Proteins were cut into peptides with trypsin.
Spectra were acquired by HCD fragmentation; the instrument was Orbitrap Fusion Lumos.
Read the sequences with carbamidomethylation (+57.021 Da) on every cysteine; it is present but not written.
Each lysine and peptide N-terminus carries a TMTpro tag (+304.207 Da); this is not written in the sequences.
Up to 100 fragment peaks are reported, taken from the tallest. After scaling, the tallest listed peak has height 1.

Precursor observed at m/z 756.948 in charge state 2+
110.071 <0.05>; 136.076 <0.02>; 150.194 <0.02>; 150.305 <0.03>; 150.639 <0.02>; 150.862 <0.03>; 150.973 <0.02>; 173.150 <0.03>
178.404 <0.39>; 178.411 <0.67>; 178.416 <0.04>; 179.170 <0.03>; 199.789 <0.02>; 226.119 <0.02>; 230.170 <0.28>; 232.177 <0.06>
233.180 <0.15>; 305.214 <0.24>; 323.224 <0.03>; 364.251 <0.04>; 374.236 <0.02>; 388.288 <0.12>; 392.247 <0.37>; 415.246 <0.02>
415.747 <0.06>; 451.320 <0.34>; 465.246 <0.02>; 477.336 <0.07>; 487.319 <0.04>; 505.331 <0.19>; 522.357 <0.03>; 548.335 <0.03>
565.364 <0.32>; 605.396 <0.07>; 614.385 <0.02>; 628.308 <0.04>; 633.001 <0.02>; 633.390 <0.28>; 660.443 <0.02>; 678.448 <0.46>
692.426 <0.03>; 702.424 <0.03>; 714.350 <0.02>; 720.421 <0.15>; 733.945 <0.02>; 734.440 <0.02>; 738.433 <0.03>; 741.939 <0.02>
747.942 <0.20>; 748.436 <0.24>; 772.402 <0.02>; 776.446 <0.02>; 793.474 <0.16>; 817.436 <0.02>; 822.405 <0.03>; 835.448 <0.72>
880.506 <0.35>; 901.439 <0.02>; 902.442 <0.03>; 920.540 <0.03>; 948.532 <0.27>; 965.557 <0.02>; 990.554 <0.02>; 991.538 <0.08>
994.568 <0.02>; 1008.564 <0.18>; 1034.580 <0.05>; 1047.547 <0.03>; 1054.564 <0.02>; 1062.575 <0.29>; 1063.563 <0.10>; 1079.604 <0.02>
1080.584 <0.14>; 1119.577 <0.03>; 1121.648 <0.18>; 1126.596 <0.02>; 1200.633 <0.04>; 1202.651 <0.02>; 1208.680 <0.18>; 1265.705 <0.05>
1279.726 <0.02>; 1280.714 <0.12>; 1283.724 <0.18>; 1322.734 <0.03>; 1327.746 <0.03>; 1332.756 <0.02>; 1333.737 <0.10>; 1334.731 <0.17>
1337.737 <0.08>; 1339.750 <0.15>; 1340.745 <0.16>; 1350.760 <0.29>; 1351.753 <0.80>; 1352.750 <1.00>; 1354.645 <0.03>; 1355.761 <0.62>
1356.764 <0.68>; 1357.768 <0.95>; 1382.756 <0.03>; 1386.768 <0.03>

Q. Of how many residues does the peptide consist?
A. 8 amino acid residues.

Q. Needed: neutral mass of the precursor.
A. By the relation M = (m/z − 1.00728) × 2, M is 1511.881 Da.

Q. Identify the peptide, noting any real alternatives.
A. SLQSDLNK
Est. probability: 99%

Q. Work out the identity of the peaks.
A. 835.448 b5+, 678.448 y3+, 392.247 b1+, 880.506 y5+, 451.320 y1+, 565.364 y2+, 1062.575 b7+, 633.390 b3+, 948.532 b6+, 748.436 precursor-NH3++, 305.214 cleaved tag, 747.942 precursor-H2O++, 505.331 b2+, 1121.648 y7+, 1008.564 y6+, 793.474 y4+, 720.421 b4+, 991.538 y6-NH3+, 477.336 a2+, 605.396 a3+, 1034.580 a7+, 364.251 a1+, 487.319 b2-H2O+, 920.540 a6+, 548.335 y2-NH3+, 692.426 a4+, 817.436 b5-H2O+, 776.446 y4-NH3+, 990.554 y6-H2O+

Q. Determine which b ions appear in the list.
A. b1, b2, b3, b4, b5, b6 and b7.